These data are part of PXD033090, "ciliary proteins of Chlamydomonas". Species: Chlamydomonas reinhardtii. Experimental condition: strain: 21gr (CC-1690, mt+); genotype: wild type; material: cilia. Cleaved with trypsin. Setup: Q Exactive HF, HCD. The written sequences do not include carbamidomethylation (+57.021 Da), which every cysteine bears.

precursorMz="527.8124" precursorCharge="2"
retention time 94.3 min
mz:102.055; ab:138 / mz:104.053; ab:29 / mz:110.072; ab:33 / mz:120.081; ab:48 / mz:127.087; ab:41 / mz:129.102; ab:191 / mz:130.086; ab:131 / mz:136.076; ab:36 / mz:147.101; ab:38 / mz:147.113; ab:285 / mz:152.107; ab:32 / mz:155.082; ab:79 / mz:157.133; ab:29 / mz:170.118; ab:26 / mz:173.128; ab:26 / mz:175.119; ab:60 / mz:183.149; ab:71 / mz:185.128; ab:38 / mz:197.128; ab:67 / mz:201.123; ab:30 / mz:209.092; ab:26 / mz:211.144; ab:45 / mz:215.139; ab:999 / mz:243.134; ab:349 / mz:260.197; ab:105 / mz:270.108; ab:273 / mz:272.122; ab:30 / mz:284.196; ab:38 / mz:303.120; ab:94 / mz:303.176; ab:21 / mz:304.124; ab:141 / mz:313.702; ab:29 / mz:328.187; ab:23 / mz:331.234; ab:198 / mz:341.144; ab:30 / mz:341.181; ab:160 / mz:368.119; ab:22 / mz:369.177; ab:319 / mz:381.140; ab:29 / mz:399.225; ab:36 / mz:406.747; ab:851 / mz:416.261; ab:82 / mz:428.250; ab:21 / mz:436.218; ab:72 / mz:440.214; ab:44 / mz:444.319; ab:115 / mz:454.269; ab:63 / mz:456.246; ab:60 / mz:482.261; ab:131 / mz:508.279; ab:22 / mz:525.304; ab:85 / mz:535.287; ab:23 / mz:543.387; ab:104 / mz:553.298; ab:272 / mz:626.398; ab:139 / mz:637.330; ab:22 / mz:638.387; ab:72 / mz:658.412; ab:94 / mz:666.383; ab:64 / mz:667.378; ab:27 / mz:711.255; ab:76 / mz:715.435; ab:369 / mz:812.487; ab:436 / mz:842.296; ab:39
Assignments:
215.139,a2
406.747,y8^2+
812.487,y8
715.435,y7
243.134,b2
369.177,int. PGDV
147.113,y1
270.108,int. PGD
553.298,int. PGDVIA
331.234,y3
129.102,y1-H2O
102.055,immonium E
130.086,y1-NH3
482.261,int. PGDVI
444.319,y4
260.197,y2
543.387,y5
658.412,y6
155.082,int. PG
127.087,int. PG-CO
185.128,int. IA
284.196,int. VIA
399.225,int. DVIA
272.122,int. GDV
157.133,int. IA-CO
328.187,int. DVI
Best candidate: LEPGDVIALK - 0.99
Monoisotopic mass: 1053.6070 Da
Precursor error: +3.1 ppm
Explained intensity: 74%
Bonds covered: 8 of 9
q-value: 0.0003
Protein match: MIR domain-containing protein (CHLRE_16g665450v5, A0A2K3CTW4)
Location: 218-227
Taxon: Chlamydomonas reinhardtii
Residues the ladder does not order: L1-E2
Likely co-fragmented peptide: VEDHDDMLPILQR (3+), giving y1 175.119, y2 303.176, y3 416.261, y5 626.398, b6 711.255, b7 842.296